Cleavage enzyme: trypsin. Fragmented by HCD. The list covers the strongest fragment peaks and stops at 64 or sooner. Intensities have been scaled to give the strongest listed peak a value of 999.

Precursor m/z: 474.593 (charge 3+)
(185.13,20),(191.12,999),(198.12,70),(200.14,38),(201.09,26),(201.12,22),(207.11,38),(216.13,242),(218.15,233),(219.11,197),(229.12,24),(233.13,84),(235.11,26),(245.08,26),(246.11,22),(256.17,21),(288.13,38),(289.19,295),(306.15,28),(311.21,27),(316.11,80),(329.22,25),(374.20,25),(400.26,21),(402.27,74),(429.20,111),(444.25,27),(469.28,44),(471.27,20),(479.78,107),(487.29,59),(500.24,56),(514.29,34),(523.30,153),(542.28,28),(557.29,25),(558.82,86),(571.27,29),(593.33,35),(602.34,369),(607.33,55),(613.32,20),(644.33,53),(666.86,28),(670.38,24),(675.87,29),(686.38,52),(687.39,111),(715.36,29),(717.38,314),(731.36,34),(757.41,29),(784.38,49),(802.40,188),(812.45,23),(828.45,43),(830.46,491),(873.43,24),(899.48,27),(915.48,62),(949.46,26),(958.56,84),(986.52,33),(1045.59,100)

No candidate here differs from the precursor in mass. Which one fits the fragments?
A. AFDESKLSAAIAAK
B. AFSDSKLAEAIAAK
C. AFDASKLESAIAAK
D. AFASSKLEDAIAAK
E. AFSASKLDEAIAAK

Choice E, AFSASKLDEAIAAK.

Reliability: 99%
Fragment assignments:
191.12	a2
830.46	y8
602.34	y12^2
717.38	y7
289.19	y3
216.13	internal SK
218.15	y2
219.11	b2
523.30	y10^2
429.20	internal LDEA
687.39	b7-H2O
479.78	y9^2
1045.59	y10
558.82	y11^2
958.56	y9
316.11	internal DEA
402.27	y4
198.12	internal SK-H2O
200.14	y2-H2O
207.11	internal FS-CO
288.13	b3-H2O
593.33	y12-H2O^2
514.29	y10-H2O^2
675.87	y13^2
306.15	b3
666.86	y13-H2O^2
444.25	internal SKLD
311.21	internal SKL-H2O
235.11	internal FS
245.08	internal DE
201.09	internal EA
949.46	b9
329.22	internal SKL
374.20	internal SASK
229.12	internal LD
812.45	y8-H2O
201.12	y2-NH3
246.11	internal SAS
256.17	internal AIA
400.26	internal ASKL
471.27	y9-NH3^2
185.13	internal AI